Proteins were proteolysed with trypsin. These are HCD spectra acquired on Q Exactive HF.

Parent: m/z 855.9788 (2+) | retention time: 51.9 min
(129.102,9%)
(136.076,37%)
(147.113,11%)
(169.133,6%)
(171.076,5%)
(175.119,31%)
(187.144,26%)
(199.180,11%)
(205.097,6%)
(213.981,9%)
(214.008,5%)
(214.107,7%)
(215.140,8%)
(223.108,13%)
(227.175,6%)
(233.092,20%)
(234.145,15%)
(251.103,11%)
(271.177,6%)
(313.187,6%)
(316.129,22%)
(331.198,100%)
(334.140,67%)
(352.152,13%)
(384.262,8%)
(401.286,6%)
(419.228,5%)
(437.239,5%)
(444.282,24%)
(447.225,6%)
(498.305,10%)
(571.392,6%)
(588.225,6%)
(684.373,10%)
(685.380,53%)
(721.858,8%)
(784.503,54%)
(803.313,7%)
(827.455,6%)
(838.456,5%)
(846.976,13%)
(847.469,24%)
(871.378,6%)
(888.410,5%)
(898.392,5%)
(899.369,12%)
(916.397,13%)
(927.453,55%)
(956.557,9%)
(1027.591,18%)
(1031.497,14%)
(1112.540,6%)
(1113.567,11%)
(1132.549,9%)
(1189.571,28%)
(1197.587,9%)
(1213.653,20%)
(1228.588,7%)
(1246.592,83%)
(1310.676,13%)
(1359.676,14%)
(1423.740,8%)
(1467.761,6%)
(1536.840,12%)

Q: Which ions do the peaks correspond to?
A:
  175.119 y1
  401.286 y3
  571.392 y5
  784.503 y7
  956.557 y9
  1027.591 y10
  1213.653 y12
  685.380 y13++
  227.175 b2
  498.305 b4
  684.373 b6
  927.453 b9
  1197.587 b12
  1310.676 b13
  1423.740 b14
  1536.840 b15
  271.177 y2-NH3
  384.262 y3-NH3
  1467.761 y14-NH3
  199.180 a2
  846.976 prec-H2O++
  847.469 prec-NH3++

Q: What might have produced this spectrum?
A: ILDRGEAGDNVGILLR, probability 99%